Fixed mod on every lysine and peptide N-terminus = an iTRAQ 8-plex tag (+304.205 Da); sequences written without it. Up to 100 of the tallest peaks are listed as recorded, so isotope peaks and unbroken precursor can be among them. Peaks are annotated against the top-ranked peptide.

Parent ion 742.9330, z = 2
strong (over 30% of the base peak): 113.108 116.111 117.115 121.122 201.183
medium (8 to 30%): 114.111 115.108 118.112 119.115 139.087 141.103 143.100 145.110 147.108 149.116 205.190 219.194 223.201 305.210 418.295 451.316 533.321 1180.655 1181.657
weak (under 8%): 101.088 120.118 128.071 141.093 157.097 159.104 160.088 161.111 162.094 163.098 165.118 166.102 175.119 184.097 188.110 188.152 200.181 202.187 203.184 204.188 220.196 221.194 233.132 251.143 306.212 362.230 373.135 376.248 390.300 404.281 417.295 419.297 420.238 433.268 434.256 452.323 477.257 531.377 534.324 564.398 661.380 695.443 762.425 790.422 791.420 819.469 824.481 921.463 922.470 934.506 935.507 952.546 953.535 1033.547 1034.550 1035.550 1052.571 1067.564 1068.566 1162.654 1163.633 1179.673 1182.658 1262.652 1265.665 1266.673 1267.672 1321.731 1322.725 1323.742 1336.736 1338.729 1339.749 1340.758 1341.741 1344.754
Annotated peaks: {"116.111": "reporter ion", "113.108": "reporter ion", "121.122": "reporter ion", "117.115": "reporter ion", "118.112": "reporter ion", "114.111": "reporter ion", "451.316": "y1", "533.321": "b2", "418.295": "b1", "115.108": "reporter ion", "305.210": "tag ion", "119.115": "reporter ion", "790.422": "b4", "921.463": "b5", "1034.550": "b6", "1067.564": "y6", "661.380": "b3", "390.300": "a1", "564.398": "y2", "120.118": "reporter ion", "534.324": "b2 iso1", "952.546": "y5", "452.323": "y1 iso1", "695.443": "y3", "1035.550": "b6 iso1", "1068.566": "y6 iso1", "419.297": "b1 iso1", "791.420": "b4 iso1", "922.470": "b5 iso1", "935.507": "y5-NH3", "824.481": "y4", "373.135": "internal DQE", "762.425": "a4", "306.212": "tag ion iso1"}
Shortlist:
1) IDQEMLK (confident)
Formula: C51[13C]14H113N15[15N]2O19S; Bonds covered: 6 of 6; Observed mass: 1483.851 Da

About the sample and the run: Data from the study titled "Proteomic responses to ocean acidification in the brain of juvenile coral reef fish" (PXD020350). Taxon: Acanthochromis polyacanthus. Recorded for this sample: material: whole brain; time: juvenile, 5 weeks old; extract: protein, tryptic peptides, SCX fractionated; mixed channels: control and elevated CO2 (short-term, long-term, inter-generational) for sensitive and tolerant parental phenotypes. Digested with trypsin. Spectra were acquired on Q Exactive HF.